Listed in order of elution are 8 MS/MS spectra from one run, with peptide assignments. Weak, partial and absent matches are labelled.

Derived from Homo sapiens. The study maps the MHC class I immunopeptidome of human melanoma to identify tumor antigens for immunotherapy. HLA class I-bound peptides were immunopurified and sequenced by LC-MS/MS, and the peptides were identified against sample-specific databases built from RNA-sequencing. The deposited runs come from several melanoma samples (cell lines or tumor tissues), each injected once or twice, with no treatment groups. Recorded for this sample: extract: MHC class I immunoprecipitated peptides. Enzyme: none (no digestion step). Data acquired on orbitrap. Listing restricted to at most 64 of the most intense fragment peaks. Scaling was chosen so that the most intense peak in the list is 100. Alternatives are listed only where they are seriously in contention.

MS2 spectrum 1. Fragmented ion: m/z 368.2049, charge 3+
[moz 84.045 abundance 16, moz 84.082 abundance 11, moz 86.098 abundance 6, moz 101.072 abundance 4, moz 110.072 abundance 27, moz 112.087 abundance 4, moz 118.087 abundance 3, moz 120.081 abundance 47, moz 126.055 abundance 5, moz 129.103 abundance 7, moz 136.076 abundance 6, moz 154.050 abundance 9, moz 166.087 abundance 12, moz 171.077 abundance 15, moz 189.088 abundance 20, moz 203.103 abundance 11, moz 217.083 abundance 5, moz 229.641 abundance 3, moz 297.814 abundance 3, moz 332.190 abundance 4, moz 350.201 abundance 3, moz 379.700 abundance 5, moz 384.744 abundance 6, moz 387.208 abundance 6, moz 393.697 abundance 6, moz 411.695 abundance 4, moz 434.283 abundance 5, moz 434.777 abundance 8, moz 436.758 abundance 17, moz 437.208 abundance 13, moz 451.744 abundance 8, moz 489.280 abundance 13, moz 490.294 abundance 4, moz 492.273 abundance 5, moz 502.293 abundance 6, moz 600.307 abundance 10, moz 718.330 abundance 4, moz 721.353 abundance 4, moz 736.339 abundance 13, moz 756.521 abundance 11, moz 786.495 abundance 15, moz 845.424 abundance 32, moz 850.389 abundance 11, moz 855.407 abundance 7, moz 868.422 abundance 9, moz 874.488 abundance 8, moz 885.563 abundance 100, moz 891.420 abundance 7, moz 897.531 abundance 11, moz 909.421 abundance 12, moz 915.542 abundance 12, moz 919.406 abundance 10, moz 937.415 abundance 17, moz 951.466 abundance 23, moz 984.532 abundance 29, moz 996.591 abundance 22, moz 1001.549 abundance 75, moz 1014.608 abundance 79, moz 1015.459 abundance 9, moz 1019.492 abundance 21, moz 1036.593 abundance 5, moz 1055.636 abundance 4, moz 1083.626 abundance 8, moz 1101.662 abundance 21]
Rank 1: TERVQGGRTV
Chance of being right: 0.75
Next best: none in contention
Identified fragments: [(1001.549, "y(9)"), (984.532, "y(9)-NH3"), (436.758, "y(8)++"), (84.045, "immonium E-H2O"), (489.280, "y(5)"), (203.103, "a(2)"), (600.307, "y(6)-NH3"), (492.273, "y(9)-H2O++"), (101.072, "immonium Q"), (112.087, "immonium R-NH3"), (118.087, "y(1)")]

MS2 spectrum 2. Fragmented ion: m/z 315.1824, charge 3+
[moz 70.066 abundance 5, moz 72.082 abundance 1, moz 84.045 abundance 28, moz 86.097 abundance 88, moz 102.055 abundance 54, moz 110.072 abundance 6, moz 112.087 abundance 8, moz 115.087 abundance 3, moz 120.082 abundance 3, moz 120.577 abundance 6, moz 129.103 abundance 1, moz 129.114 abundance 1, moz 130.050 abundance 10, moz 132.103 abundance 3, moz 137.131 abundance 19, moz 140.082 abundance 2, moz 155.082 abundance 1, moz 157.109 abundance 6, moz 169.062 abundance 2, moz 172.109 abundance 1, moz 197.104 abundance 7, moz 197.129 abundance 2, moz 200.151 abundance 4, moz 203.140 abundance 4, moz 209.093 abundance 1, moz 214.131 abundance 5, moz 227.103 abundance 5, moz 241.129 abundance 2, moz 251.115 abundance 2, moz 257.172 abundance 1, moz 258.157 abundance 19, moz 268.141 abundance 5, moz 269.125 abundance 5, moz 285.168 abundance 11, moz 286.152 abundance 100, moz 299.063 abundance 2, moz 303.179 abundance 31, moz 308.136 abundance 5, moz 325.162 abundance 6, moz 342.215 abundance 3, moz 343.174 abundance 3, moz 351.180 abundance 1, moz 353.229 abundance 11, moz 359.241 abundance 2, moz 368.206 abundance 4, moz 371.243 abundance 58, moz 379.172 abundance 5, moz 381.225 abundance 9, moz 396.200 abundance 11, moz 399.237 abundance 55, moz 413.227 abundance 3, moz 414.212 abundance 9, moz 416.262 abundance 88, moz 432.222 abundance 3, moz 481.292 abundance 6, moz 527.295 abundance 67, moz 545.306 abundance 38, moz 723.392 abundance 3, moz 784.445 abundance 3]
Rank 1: REIEGRAI
Chance of being right: 0.98
Next best: none in contention
Formula: C39H70N14O13
Monoisotopic mass: 942.5247 Da
Organism: Homo sapiens
Order not fixed by the main ion series: R1-E2
Identified fragments: [(286.152, "b(2)"), (416.262, "y(4)"), (86.097, "immonium L/I"), (527.295, "y(5)-H2O"), (371.243, "a(3)"), (399.237, "b(3)"), (102.055, "immonium E"), (545.306, "y(5)"), (84.045, "immonium E-H2O"), (258.157, "a(2)"), (285.168, "internal GRA"), (414.212, "internal EGRA"), (381.225, "b(3)-H2O"), (112.087, "immonium R-NH3"), (325.162, "internal EGR-H2O"), (214.131, "internal GR"), (268.141, "b(2)-H2O"), (269.125, "b(2)-NH3"), (203.140, "y(2)"), (343.174, "internal EGR"), (723.392, "b(6)-H2O"), (342.215, "y(3)-NH3"), (132.103, "y(1)"), (359.241, "y(3)"), (129.114, "a(1)")]

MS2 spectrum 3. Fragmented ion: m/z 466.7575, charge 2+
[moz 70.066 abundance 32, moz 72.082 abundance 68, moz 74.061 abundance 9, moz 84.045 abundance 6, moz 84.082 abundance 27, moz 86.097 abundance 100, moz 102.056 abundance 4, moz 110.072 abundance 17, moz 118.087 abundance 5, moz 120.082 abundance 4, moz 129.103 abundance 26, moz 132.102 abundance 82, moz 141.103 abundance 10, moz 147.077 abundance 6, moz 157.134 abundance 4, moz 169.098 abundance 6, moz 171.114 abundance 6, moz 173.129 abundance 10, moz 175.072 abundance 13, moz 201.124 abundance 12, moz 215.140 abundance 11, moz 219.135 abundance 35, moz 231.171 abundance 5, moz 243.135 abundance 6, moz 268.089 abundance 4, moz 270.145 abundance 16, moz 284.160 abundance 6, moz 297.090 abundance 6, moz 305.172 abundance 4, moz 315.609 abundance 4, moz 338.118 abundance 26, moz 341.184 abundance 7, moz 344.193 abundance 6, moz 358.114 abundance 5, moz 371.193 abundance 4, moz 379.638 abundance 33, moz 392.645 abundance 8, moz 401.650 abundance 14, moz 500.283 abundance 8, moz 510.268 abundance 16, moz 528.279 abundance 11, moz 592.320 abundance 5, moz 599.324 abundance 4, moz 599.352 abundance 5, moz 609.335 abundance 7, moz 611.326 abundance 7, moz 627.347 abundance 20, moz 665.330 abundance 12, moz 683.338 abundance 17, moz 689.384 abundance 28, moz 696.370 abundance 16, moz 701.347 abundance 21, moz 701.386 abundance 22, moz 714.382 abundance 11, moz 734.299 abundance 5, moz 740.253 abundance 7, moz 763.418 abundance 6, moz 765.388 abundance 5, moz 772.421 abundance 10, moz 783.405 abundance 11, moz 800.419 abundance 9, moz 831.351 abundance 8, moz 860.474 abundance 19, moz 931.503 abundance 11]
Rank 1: KTNPSVSSL
Chance of being right: 0.95
Next best: none in contention
Formula: C39H69N11O15
Monoisotopic mass: 931.4975 Da
Organism: Homo sapiens
Order not fixed by the main ion series: K1-N3, P4-S5
Identified fragments: [(86.097, "immonium L/I"), (132.102, "y(1)"), (72.082, "immonium V"), (219.135, "y(2)"), (70.066, "immonium P"), (84.082, "immonium K-NH3"), (627.347, "b(6)"), (696.370, "b(7)-H2O"), (510.268, "b(5)-H2O"), (175.072, "internal SS"), (201.124, "y(2)-H2O"), (528.279, "b(5)"), (714.382, "b(7)"), (783.405, "b(8)-H2O"), (74.061, "immonium T"), (500.283, "a(5)"), (609.335, "b(6)-H2O"), (344.193, "b(3)"), (147.077, "internal SS-CO"), (284.160, "internal PSV"), (599.352, "a(6)"), (305.172, "b(6)-H2O++"), (371.193, "internal PSVS")]

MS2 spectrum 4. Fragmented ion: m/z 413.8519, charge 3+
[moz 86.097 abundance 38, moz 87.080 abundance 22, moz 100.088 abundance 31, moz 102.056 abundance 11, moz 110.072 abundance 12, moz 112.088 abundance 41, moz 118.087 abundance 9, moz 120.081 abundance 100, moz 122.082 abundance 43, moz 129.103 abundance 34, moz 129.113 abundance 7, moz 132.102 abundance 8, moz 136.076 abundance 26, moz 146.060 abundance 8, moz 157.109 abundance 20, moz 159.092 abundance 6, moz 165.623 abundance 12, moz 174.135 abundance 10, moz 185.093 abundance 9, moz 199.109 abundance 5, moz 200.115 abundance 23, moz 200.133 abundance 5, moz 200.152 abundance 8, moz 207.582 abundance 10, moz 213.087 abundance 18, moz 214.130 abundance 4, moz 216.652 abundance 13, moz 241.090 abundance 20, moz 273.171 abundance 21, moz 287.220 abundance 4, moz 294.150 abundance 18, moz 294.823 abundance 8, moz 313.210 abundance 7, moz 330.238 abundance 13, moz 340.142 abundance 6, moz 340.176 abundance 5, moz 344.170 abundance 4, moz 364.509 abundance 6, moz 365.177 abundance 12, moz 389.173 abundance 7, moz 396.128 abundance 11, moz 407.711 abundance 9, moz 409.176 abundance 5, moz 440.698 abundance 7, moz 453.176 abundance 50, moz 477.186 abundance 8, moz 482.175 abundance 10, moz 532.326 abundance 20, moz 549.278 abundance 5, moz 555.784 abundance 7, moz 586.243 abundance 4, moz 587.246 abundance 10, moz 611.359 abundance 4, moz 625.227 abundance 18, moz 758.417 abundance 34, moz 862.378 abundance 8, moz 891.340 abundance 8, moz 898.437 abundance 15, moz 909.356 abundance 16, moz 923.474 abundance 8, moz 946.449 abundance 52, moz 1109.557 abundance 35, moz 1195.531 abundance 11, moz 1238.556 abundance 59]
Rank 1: unassigned

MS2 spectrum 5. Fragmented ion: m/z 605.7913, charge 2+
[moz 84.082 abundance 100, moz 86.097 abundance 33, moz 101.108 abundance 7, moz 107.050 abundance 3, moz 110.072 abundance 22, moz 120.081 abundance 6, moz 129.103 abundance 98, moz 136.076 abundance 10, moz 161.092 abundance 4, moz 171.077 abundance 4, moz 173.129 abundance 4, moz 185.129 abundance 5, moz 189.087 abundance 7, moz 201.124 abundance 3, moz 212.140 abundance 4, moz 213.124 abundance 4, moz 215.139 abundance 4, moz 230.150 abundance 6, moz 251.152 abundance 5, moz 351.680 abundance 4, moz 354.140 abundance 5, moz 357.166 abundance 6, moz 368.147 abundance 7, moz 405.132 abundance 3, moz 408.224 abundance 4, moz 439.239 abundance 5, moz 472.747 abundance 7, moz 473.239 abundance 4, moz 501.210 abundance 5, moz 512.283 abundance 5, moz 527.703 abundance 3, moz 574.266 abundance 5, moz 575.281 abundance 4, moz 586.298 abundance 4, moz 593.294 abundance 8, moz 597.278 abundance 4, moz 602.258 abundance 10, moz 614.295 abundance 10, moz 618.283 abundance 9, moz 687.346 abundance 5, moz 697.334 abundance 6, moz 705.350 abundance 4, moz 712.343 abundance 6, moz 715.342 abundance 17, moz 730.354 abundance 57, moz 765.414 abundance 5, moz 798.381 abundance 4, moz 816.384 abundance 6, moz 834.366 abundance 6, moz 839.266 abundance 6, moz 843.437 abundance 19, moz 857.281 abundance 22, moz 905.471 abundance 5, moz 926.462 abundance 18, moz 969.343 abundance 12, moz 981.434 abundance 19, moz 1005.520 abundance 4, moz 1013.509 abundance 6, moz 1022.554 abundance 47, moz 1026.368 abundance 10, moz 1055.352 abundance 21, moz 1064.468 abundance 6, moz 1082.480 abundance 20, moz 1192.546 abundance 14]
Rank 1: KTFSHELSDF
Chance of being right: 0.90
Next best: KTFSEHLSDF 0.05
Formula: C55H79N13O18
Monoisotopic mass: 1209.5666 Da
Organism: Homo sapiens
Order not fixed by the main ion series: S4-E6, S8-F10
Identified fragments for the first candidate: [(84.082, "immonium K-NH3"), (730.354, "b(6)"), (86.097, "immonium L/I"), (110.072, "immonium H"), (1082.480, "y(9)"), (981.434, "y(8)"), (843.437, "b(7)"), (368.147, "y(3)"), (101.108, "a(1)"), (712.343, "b(6)-H2O"), (120.081, "immonium F"), (1064.468, "y(9)-H2O"), (230.150, "b(2)"), (834.366, "y(7)"), (357.166, "b(6)-NH3++"), (354.140, "internal SHE"), (501.210, "internal FSHE"), (212.140, "b(2)-H2O"), (213.124, "b(2)-NH3"), (597.278, "prec-NH3++")]

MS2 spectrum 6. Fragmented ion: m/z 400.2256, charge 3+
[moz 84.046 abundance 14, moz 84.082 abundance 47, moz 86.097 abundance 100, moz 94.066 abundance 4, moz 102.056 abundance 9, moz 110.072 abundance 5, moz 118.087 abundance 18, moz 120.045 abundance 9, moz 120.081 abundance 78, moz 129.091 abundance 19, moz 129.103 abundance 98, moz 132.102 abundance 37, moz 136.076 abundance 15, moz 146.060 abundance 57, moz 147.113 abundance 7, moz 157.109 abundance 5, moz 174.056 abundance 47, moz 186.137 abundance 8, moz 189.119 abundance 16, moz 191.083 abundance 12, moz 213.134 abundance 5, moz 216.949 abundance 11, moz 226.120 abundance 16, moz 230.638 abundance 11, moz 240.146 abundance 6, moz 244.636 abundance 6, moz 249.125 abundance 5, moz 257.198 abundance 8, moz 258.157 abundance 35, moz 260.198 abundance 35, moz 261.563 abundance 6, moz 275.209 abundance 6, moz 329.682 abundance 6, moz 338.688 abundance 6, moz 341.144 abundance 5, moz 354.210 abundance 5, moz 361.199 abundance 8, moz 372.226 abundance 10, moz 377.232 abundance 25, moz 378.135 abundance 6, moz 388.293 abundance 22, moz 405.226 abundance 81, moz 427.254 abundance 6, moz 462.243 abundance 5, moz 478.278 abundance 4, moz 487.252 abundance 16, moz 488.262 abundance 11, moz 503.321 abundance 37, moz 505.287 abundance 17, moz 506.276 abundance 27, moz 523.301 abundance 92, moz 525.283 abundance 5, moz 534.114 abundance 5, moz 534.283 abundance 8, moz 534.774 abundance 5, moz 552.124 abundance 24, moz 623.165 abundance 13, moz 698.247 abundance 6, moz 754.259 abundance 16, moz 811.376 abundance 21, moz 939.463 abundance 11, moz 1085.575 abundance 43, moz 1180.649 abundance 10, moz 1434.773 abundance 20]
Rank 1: no confident match

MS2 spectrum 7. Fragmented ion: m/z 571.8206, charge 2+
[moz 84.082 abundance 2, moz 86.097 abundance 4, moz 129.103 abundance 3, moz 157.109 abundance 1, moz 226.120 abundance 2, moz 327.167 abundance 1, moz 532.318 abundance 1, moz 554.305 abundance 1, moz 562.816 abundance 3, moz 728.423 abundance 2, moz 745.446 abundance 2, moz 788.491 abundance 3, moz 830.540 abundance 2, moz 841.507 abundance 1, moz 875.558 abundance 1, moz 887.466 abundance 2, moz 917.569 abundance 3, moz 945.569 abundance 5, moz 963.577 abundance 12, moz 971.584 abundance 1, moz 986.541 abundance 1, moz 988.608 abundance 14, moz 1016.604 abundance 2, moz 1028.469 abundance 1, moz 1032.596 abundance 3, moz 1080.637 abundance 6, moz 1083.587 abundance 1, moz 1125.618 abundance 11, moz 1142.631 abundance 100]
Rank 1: RVYLLNEHV
Chance of being right: 0.65
Next best: none in contention
Identified fragments: [(1142.631, "prec"), (86.097, "immonium L/I"), (562.816, "prec-H2O++"), (887.466, "y(7)"), (532.318, "b(4)"), (986.541, "y(8)")]

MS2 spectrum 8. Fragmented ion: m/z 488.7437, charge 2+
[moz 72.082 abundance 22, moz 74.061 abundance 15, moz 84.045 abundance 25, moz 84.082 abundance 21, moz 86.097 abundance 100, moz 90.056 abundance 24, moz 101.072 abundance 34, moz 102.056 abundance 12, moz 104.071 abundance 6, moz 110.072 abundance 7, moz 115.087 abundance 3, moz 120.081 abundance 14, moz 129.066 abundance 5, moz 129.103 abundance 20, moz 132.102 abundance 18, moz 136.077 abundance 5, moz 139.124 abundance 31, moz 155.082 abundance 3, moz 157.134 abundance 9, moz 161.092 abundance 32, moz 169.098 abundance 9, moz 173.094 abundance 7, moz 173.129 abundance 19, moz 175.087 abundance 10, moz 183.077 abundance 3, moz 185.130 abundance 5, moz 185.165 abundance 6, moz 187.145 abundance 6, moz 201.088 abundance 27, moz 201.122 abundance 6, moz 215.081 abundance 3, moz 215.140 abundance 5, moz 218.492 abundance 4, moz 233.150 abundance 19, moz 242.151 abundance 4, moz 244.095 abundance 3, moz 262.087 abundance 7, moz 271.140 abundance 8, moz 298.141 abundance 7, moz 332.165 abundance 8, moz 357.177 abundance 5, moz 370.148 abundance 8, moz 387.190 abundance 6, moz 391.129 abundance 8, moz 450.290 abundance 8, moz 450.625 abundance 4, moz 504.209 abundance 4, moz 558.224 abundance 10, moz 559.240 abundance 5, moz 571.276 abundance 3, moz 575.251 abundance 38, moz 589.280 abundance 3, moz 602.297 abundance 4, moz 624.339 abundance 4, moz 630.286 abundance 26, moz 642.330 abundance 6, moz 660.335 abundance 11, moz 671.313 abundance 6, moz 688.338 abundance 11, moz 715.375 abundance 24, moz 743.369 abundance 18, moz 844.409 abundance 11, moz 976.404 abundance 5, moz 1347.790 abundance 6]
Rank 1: ALM(ox)NEIQAA
Chance of being right: 0.98
Next best: none in contention
Formula: C40H69N11O15S
Monoisotopic mass: 975.4695 Da
Organism: Homo sapiens
Order not fixed by the main ion series: A1-L2, N4-E5
Identified fragments: [(86.097, "immonium L/I"), (575.251, "b(5)"), (101.072, "immonium Q"), (161.092, "y(2)"), (84.045, "immonium E-H2O"), (90.056, "y(1)"), (102.056, "immonium E"), (688.338, "b(6)"), (558.224, "b(5)-NH3"), (157.134, "a(2)"), (391.129, "internal M(ox)NE"), (271.140, "y(3)-H2O"), (332.165, "b(3)"), (671.313, "b(6)-NH3"), (185.130, "b(2)"), (357.177, "internal NEI"), (624.339, "b(6)-CH4SO")]